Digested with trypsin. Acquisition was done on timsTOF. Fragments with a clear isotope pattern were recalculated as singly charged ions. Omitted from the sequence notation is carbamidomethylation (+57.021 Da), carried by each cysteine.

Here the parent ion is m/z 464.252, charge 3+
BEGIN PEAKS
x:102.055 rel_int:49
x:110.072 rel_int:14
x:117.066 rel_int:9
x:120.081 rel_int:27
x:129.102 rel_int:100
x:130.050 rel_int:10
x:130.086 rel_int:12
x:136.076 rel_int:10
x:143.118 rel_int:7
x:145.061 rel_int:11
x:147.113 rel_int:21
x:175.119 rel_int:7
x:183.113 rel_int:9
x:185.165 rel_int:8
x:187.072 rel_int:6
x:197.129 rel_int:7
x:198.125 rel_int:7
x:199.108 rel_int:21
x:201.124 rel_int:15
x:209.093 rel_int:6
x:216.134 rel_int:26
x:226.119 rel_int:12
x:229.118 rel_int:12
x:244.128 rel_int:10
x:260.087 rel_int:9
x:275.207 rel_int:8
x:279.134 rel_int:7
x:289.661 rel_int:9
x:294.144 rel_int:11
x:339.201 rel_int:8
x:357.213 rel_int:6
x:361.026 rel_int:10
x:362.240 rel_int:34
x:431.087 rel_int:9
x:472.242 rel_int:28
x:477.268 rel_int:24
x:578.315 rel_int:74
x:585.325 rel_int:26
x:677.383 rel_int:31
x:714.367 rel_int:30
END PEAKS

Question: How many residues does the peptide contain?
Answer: Residues: 12.

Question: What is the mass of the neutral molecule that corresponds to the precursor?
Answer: 1389.734 Da [(m/z − 1.00728) × 3].

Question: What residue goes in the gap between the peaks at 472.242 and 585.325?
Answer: A difference of 113.083 is observed; it matches leucine or isoleucine (L/I), residue mass 113.084.

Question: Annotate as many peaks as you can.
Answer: 147.11 y1 | 275.21 y2 | 362.24 y3 | 477.27 y4 | 578.32 y5 | 289.66 y5^2+ | 677.38 y6 | 244.13 b2 | 357.21 b3 | 472.24 b4 | 585.33 b5 | 714.37 b6 | 129.10 y1-H2O | 130.09 y1-NH3 | 226.12 b2-H2O | 216.13 a2 | 183.11 int VT-H2O | 201.12 int VT | 229.12 int LD | 102.06 imm. E

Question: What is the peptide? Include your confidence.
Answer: DKLDLEVTDSKK
Reliability: almost certain, 99%